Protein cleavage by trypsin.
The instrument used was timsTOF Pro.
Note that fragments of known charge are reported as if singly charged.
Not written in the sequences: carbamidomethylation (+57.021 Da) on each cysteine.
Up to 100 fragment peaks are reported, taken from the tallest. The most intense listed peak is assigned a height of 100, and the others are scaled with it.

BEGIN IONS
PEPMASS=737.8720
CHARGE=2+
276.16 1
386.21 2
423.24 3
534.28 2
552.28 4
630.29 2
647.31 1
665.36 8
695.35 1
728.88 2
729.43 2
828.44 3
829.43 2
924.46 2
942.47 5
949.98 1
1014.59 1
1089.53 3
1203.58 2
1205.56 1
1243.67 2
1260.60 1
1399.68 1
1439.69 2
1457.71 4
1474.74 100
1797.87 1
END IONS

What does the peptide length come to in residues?
The peptide is 11 residues long.

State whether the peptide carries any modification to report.
Yes, the peptide bears hydroxyisobutyrylation on K1.

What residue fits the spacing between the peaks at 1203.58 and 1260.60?
The gap equals 57.02 and corresponds to glycine (G), which has a residue mass of 57.02.

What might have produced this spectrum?
K[+86.0368]GNFNYIEFTR
ID confidence: highly likely

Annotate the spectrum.
276.16  y2
386.21  b3
423.24  y3
534.28  y4-H2O
552.28  y4
630.29  b5-NH3
647.31  b5
665.36  y5
828.44  y6
924.46  y7-H2O
942.47  y7
1089.53  y8
1203.58  y9
1260.60  y10
1474.74  precursor

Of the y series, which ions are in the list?
y2, y3, y4, y5, y6, y7, y8, y9 and y10.

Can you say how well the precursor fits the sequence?
Since the calculated m/z is 737.8699, the error works out to +2.9 ppm.

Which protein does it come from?
Myosin regulatory light chain 12B (Myl12b, Q3THE2), residues 151 to 161; the same sequence is also encoded elsewhere (other genes: 3).

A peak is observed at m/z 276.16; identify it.
For m/z 276.16, the assignment is y2: the last 2 residues (TR), charge 1+.